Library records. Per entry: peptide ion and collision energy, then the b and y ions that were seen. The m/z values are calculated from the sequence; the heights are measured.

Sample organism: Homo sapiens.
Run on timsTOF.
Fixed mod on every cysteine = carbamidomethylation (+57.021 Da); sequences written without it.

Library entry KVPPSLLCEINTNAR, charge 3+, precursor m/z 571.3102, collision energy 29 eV
461.247;41% = y(4)
509.308;32% = b(5)
575.290;68% = y(5)
622.392;35% = b(6)
688.374;42% = y(6)
694.354;100% = y(12)(2+)
733.887;36% = b(13)(2+)
735.476;50% = b(7)
742.880;41% = y(13)(2+)
769.406;14% = b(14)(2+)
817.416;51% = y(7)
977.447;44% = y(8)
1024.550;40% = b(9)
1137.634;50% = b(10)
1251.677;20% = b(11)

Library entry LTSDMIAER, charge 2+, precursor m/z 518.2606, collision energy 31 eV
175.119;69% = y(1)
304.162;99% = y(2)
375.199;52% = y(3)
488.283;100% = y(4)
548.238;25% = b(5)
619.323;62% = y(5)
661.323;63% = b(6)
732.360;75% = b(7)
861.402;58% = b(8)
922.430;53% = y(8)

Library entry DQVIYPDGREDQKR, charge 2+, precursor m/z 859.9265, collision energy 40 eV
343.161;61% = b(3)
431.272;45% = y(3)
456.245;100% = b(4)
546.299;22% = y(4)
1100.544;23% = y(9)
1544.734;88% = b(13)

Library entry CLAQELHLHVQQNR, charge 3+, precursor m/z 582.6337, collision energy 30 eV
274.122;57% = b(2)
391.207;100% = y(6)(2+)
545.279;93% = y(4)
637.342;63% = y(10)(2+)
644.347;79% = y(5)
701.371;62% = y(11)(2+)
715.344;83% = b(6)
736.889;91% = y(12)(2+)
781.406;39% = y(6)

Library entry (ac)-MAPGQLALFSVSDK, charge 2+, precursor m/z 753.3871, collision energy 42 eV
262.140;20% = y(2)
342.148;16% = b(3)
349.172;39% = y(3)
399.170;16% = b(4)
448.240;31% = y(4)
527.228;13% = b(5)
535.272;46% = y(5)
640.312;17% = b(6)
682.341;100% = y(6)
711.349;12% = b(7)
795.425;45% = y(7)
824.433;10% = b(8)
866.462;85% = y(8)
979.546;44% = y(9)
1107.604;16% = y(10)
1164.626;31% = y(11)
1261.679;12% = y(12)
1332.716;19% = y(13)

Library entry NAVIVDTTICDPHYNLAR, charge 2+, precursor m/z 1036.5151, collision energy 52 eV
285.156;57% = b(3)
359.240;35% = y(3)
398.240;86% = b(4)
473.283;65% = y(4)
497.308;65% = b(5)
612.335;94% = b(6)
636.346;75% = y(5)
713.383;56% = b(7)
773.405;35% = y(6)
870.458;100% = y(7)
927.515;100% = b(9)
985.485;65% = y(8)
1145.516;44% = y(9)
1258.600;26% = y(10)
1359.647;27% = y(11)
1460.695;21% = y(12)
1575.722;59% = y(13)

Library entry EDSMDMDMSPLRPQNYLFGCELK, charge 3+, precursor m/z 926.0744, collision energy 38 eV
332.109;9% = b(3)
463.149;71% = b(4)
578.176;28% = b(5)
606.292;39% = y(5)
684.834;77% = y(11)(2+)
709.217;44% = b(6)
753.360;60% = y(6)
762.885;90% = y(12)(2+)
819.427;67% = y(13)(2+)
866.444;54% = y(7)
867.953;100% = y(14)(2+)
911.469;78% = y(15)(2+)
955.284;60% = b(8)
976.990;54% = y(16)(2+)
1034.503;87% = y(17)(2+)
1100.023;52% = y(18)(2+)
1143.550;42% = y(9)
1157.537;76% = y(19)(2+)
1266.573;9% = y(21)(2+)
1324.087;43% = y(22)(2+)